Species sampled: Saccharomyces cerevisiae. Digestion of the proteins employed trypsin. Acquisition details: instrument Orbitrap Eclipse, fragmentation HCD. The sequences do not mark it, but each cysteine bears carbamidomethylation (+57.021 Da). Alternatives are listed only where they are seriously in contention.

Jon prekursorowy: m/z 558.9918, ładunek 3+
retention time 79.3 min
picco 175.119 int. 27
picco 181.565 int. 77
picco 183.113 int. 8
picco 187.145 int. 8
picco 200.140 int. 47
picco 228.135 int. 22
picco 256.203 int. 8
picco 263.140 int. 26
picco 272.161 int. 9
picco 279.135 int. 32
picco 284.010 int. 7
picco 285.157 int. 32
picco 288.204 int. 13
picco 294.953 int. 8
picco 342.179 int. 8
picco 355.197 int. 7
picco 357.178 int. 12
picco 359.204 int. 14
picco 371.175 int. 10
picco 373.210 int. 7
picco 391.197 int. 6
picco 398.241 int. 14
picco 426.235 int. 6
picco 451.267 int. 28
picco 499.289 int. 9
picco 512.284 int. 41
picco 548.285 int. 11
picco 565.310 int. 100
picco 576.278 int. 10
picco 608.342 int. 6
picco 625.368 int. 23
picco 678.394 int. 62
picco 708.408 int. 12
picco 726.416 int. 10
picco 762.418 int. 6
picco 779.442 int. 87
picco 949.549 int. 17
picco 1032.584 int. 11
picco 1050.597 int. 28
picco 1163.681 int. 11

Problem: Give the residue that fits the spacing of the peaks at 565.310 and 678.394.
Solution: The observed gap, 113.084, agrees with the residue mass of leucine or isoleucine (L/I), 113.084.

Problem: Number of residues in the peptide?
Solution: It has 13 residues.

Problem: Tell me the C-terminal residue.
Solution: Arginine (R).

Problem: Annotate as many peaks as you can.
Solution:
m/z 565.310: y4
m/z 779.442: y6
m/z 678.394: y5
m/z 200.140: a2
m/z 512.284: b4
m/z 285.157: internal NK[Acetyl]
m/z 451.267: y3
m/z 1050.597: y8
m/z 175.119: y1
m/z 625.368: b5
m/z 228.135: b2
m/z 949.549: y7
m/z 398.241: internal LNK[Acetyl]
m/z 288.204: y2
m/z 708.408: b6-H2O
m/z 548.285: y4-NH3
m/z 1032.584: y8-H2O
m/z 1163.681: y9
m/z 726.416: b6
m/z 272.161: internal TK[Acetyl]
m/z 499.289: b8^2
m/z 342.179: b3
m/z 373.210: internal TK[Acetyl]T
m/z 355.197: b6-NH3^2
m/z 762.418: y6-NH3
m/z 391.197: internal LNY
m/z 608.342: b5-NH3

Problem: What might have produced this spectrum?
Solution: NLNK[Acetyl]ITK[Acetyl]TLNYLR
Probability correct: 90%

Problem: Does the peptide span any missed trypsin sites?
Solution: Count: 0.

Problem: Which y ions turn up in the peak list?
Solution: y1, y2, y3, y4, y5, y6, y7, y8 and y9.